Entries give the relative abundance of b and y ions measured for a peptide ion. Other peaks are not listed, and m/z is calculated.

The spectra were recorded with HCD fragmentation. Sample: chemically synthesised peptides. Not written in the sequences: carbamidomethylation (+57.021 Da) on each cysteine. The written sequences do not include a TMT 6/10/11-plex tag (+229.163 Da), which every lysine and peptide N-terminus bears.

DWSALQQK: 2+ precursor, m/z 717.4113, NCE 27
345.20 : 1000 b1; 376.28 : 560 y1; 504.33 : 470 y2; 531.28 : 330 b2; 618.31 : 320 b3;
632.39 : 490 y3; 689.35 : 400 b4; 745.48 : 340 y4; 802.43 : 350 b5; 816.51 : 240 y5;
903.55 : 350 y6; 930.49 : 280 b6; 1058.55 : 140 b7; 1089.63 : 290 y7

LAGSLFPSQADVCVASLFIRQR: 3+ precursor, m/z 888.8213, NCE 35
175.12 : 200 y1; 303.18 : 70 y2; 343.25 : 300 b1; 360.22 : 20 y5^2; 414.29 : 150 b2;
416.76 : 10 y6^2; 459.28 : 20 y3; 460.28 : 40 y7^2; 471.31 : 80 b3; 495.80 : 40 y8^2;
545.33 : 60 y9^2; 558.34 : 220 b4; 625.35 : 70 y10^2; 671.43 : 530 b5; 674.88 : 800 y11^2;
719.43 : 30 y5; 732.39 : 50 y12^2; 767.91 : 40 y13^2; 818.50 : 1000 b6; 831.94 : 40 y14^2;
832.52 : 50 y6; 875.46 : 20 y15^2; 919.55 : 50 y7; 923.98 : 310 y16^2; 990.58 : 100 y8;
997.52 : 160 y17^2; 1002.58 : 100 b8; 1054.06 : 90 y18^2; 1089.65 : 50 y9; 1097.58 : 50 y19^2;
1126.09 : 200 y20^2; 1130.64 : 60 b9; 1161.60 : 410 y21^2; 1181.64 : 40 b20^2; 1201.68 : 40 b10;
1245.67 : 130 b21^2; 1249.68 : 70 y10; 1316.70 : 230 b11; 1348.75 : 90 y11; 1415.77 : 30 b12;
1463.78 : 20 y12; 1846.96 : 30 y16

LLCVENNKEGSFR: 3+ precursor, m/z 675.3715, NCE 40
175.12 : 770 y1; 322.19 : 120 y2; 343.25 : 1000 b1; 409.22 : 70 y3; 456.34 : 670 b2;
466.24 : 690 y4; 476.77 : 70 y6^2; 533.80 : 70 y7^2; 590.82 : 250 y8^2; 595.28 : 170 y5;
616.37 : 720 b3; 655.34 : 90 y9^2; 704.87 : 90 y10^2; 715.44 : 370 b4; 779.94 : 140 b9^2;
784.89 : 240 y11^2; 808.45 : 80 b10^2; 841.43 : 370 y12^2; 844.48 : 260 b5; 851.96 : 80 b11^2;
925.50 : 230 b12^2; 952.54 : 50 y6; 958.52 : 110 b6; 1066.58 : 60 y7; 1072.57 : 80 b7;
1180.63 : 100 y8; 1309.67 : 130 y9; 1408.74 : 80 y10; 1568.77 : 70 y11; 1681.85 : 20 y12

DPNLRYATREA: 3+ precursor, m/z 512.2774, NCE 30
345.20 : 670 b1; 413.24 : 50 b5^2; 476.25 : 20 y4; 490.27 : 10 y8^2; 494.77 : 10 b6^2;
530.29 : 30 b7^2; 547.28 : 40 y5; 556.29 : 60 b3; 580.82 : 30 b8^2; 595.82 : 1000 y10^2;
669.38 : 10 b4; 710.35 : 50 y6

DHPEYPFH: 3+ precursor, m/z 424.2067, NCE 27
156.08 : 740 y1; 241.63 : 140 b2^2; 290.16 : 20 b3^2; 303.15 : 70 y2; 345.20 : 370 b1;
354.68 : 260 b4^2; 395.18 : 600 y6^2; 400.20 : 230 y3; 436.21 : 310 b5^2; 482.26 : 1000 b2;
484.74 : 120 b6^2; 558.27 : 30 b7^2; 563.26 : 210 y4; 692.30 : 70 y5; 708.35 : 50 b4;
789.36 : 40 y6; 871.41 : 70 b5

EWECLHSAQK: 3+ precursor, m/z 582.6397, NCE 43
359.21 : 600 b1; 376.28 : 620 y1; 400.23 : 70 y5^2; 504.33 : 380 y2; 542.76 : 70 b6^2;
545.29 : 480 b2; 575.37 : 460 y3; 586.27 : 40 b7^2; 621.79 : 20 b8^2; 662.40 : 810 y4;
674.33 : 1000 b3; 799.46 : 130 y5; 834.37 : 860 b4; 912.55 : 10 y6; 947.45 : 240 b5;
1072.58 : 10 y7

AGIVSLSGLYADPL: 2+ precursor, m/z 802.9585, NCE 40
132.10 : 20 y1; 229.15 : 1000 y2; 301.21 : 70 b1; 344.18 : 50 y3; 358.23 : 180 b2;
471.31 : 430 b3; 570.38 : 350 b4; 657.41 : 390 b5; 770.50 : 110 b6; 857.53 : 160 b7;
914.55 : 360 b8; 1027.63 : 120 b9; 1190.70 : 40 b10; 1376.76 : 30 b12

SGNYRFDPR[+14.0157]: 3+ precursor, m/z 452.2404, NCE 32
189.13 : 80 y1; 286.19 : 740 y2; 404.22 : 40 b5^2; 477.75 : 10 b6^2; 488.27 : 40 b3;
535.27 : 1000 b7^2; 651.33 : 10 b4

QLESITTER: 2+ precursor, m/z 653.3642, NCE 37
175.12 : 1000 y1; 304.16 : 90 y2; 358.23 : 600 b1; 405.21 : 70 y3; 471.31 : 210 b2;
506.26 : 80 y4; 600.36 : 350 b3; 619.34 : 50 y5; 687.39 : 470 b4; 706.37 : 230 y6;
800.47 : 180 b5; 835.42 : 120 y7; 901.52 : 100 b6; 948.50 : 220 y8; 1002.57 : 30 b7;
1131.61 : 100 b8

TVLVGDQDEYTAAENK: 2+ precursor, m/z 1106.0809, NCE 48
331.22 : 1000 b1; 376.28 : 120 y1; 430.29 : 800 b2; 490.32 : 110 y2; 543.37 : 440 b3;
619.36 : 60 y3; 642.44 : 100 b4; 690.40 : 50 y4; 699.46 : 20 b5; 761.44 : 10 y5;
814.49 : 60 b6; 862.48 : 20 y6; 1057.57 : 30 b8; 1186.62 : 20 b9

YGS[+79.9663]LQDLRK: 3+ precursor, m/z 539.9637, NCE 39
266.69 : 20 y2^2; 323.23 : 1000 y3^2; 376.28 : 150 y1; 380.75 : 30 y4^2; 393.23 : 50 b1;
444.78 : 10 y5^2; 450.26 : 40 b2; 501.32 : 70 y6^2

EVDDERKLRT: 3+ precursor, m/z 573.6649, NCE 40
276.17 : 30 y2; 359.21 : 340 b1; 373.76 : 20 y4^2; 389.25 : 50 y3; 451.81 : 120 y5^2;
458.28 : 150 b2; 516.33 : 810 y6^2; 573.31 : 690 b3; 573.84 : 180 y7^2; 631.36 : 10 y8^2;
665.87 : 10 b7^2; 680.89 : 30 y9^2; 688.34 : 1000 b4; 722.41 : 110 b8^2; 746.51 : 30 y4;
817.38 : 40 b5

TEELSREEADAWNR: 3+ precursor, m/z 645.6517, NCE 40
175.12 : 460 y1; 289.16 : 80 y2; 331.22 : 90 b1; 460.26 : 210 b2; 473.26 : 80 b6^2;
475.24 : 80 y3; 537.79 : 40 b7^2; 546.28 : 870 y4; 573.77 : 20 y9^2; 589.30 : 500 b3;
602.31 : 130 b8^2; 617.28 : 30 y10^2; 637.82 : 70 b9^2; 661.31 : 130 y5; 673.83 : 110 y11^2;
695.34 : 1000 b10^2; 702.39 : 240 b4; 730.86 : 200 b11^2; 732.34 : 220 y6; 738.35 : 60 y12^2;
789.42 : 110 b5; 802.87 : 60 y13^2; 823.90 : 40 b12^2; 861.38 : 170 y7; 880.92 : 160 b13^2;
990.43 : 180 y8; 1233.56 : 90 y10; 1389.67 : 40 b10; 1460.71 : 20 b11